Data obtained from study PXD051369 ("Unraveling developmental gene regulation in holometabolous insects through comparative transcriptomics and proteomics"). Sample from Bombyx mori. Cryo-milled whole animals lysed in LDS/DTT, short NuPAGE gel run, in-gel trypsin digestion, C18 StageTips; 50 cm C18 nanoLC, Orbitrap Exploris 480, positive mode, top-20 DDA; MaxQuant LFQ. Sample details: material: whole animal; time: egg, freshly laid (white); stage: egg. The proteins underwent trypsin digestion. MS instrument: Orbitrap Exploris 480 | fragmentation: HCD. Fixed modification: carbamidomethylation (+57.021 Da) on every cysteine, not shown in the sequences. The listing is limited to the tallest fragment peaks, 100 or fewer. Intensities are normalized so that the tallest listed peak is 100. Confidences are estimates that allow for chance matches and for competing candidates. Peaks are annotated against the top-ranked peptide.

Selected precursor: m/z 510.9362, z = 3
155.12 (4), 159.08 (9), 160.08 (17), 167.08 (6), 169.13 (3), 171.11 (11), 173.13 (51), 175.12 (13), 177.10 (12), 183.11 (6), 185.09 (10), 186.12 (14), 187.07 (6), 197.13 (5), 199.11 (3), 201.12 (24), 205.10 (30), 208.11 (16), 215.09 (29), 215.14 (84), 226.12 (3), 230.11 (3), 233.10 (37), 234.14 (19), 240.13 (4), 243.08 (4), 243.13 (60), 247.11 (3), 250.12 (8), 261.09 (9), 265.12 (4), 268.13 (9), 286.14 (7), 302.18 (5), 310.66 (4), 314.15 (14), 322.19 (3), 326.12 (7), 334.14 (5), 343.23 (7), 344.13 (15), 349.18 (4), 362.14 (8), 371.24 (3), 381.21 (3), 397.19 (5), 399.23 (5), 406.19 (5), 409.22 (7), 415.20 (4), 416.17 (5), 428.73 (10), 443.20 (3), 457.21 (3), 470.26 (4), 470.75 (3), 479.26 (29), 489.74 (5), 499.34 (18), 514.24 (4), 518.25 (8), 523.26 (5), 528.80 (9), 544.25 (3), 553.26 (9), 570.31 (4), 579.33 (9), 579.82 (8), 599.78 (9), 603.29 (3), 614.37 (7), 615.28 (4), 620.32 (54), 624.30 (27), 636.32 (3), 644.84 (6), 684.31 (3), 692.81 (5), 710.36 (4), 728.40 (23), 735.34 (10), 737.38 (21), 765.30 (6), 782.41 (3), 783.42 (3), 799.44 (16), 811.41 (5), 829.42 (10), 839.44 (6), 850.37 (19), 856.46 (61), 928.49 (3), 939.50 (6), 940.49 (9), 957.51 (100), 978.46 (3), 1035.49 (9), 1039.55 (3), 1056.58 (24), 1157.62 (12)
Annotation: 957.51 is y9; 215.14 is a2; 856.46 is y8; 243.13 is b2; 173.13 is internal TV-CO; 233.10 is internal MT; 479.26 is y9++; 215.09 is internal MT-H2O; 201.12 is internal TV; 1056.58 is y10; 728.40 is y6; 499.34 is y4; 799.44 is y7; 344.13 is internal EMT-H2O; 1157.62 is y11; 428.73 is y8++; 528.80 is y10++; 940.49 is y9-NH3; 261.09 is internal EM; 159.08 is internal TG; 362.14 is internal EMT; 343.23 is y3; 614.37 is y5; 839.44 is y8-NH3; 183.11 is internal TV-H2O; 644.84 is y12++; 939.50 is y9-H2O; 197.13 is internal PV; 243.08 is internal EM-H2O; 470.26 is y9-H2O++; 570.31 is y11-H2O++; 230.11 is internal TGA; 470.75 is y9-NH3++; 457.21 is b4-H2O; 636.32 is y12-NH3++; 169.13 is internal PV-CO; 1039.55 is y10-NH3; 782.41 is y7-NH3
Peptide matches:
1. IEMTVTGANDRPVK: 0.99
PTMs: none
Mass error: -0.3 ppm
Share of listed intensity explained: 57%
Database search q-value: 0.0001
Source protein: Peptidyl-prolyl cis-trans isomerase (733019, Q1HPL6)
Location: 168-181
Protein's organism: Bombyx mori
Precursor neutral mass: 1529.787 Da
Likely co-fragmented peptide: FGEYGKDDPNSFR (3+), giving 175.12 is y1; 205.10 is b2; 322.19 is y2; 334.14 is b3; 409.22 is y3; 523.26 is y4; 620.32 is y5; 735.34 is y6; 850.37 is y7; 978.46 is y8; 1035.49 is y9